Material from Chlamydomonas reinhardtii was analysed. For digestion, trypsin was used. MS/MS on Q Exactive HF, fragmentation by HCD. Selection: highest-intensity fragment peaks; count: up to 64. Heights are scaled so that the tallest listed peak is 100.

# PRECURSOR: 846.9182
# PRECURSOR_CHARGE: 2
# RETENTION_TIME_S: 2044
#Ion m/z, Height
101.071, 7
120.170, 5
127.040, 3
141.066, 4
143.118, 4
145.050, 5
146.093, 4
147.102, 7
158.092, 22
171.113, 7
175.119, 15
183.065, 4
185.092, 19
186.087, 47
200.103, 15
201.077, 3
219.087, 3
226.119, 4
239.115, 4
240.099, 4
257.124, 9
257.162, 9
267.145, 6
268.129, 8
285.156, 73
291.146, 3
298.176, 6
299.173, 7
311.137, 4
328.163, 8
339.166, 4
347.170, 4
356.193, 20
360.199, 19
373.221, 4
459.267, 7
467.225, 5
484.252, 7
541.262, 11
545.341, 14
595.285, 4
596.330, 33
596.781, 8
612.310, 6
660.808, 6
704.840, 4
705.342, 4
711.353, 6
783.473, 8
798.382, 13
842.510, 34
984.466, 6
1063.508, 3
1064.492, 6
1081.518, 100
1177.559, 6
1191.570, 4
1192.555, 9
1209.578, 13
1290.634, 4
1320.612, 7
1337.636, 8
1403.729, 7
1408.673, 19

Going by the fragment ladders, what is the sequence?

Precursor: m/z 846.9182; charge: 2+; neutral mass: 1691.822 Da.

We read the y series from the C-terminus, starting from water plus a proton (19.018):
y1 175.119: +156.101 = R
y3 360.199: +185.080 = perhaps A + N, or G + Q (order unknown)
y4 459.267: +99.068 = V
y5 596.330: +137.063 = H
y6 711.353: +115.023 = D
y7 798.382: +87.029 = S
y8 984.466: +186.084 = W
y9 1081.518: +97.052 = P
y10 1209.578: +128.060 = Q
y11 1337.636: +128.058 = Q
y12 1408.673: +71.037 = A
Last y ion to MH+: 284.16 = perhaps Q + R (order unknown)

b series from the N-terminal end, starting value H+ (1.007):
b2 186.087: +185.080 = perhaps A + N, or G + Q (order unknown)
b3 285.156: +99.069 = V
b4 356.193: +71.037 = A
b5 484.252: +128.059 = Q
b6 612.310: +128.058 = Q

What the steps support is (185.080 Da)VAQQPWSDHV(185.080 Da)R; they leave the rest open.

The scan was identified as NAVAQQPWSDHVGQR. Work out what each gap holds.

NA weighs 185.080, for the gap of 185.080.
GQ weighs 185.080, for the gap of 185.080.
The peptide's calculated mass is 1691.813 Da.

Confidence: confident
Peak identities: 1081.52 is y_9; 285.16 is b_3; 186.09 is b_2; 596.33 is y_5; 158.09 is a_2; 356.19 is b_4; 360.20 is y_3; 1408.67 is y_12; 200.10 is internal-AQ; 175.12 is y_1; 1209.58 is y_10; 798.38 is y_7; 541.26 is y_9^2; 1192.56 is y_10-NH3; 257.12 is internal-QQ; 257.16 is a_3; 1337.64 is y_11; 268.13 is b_3-NH3; 596.78 is y_10-NH3^2; 328.16 is internal-AQQ; 101.07 is Q immonium; 484.25 is b_5; 171.11 is internal-AV; 299.17 is internal-VAQ; 1320.61 is y_11-NH3; 459.27 is y_4; 984.47 is y_8; 612.31 is b_6; 1064.49 is y_9-NH3; 711.35 is y_6; 660.81 is y_11-NH3^2; 267.15 is b_3-H2O; 467.23 is b_5-NH3; 1191.57 is y_10-H2O; 705.34 is y_12^2 13C; 339.17 is b_4-NH3; 143.12 is internal-AV-CO; 595.29 is b_6-NH3; 226.12 is internal-QP; 704.84 is y_12^2; 1063.51 is y_9-H2O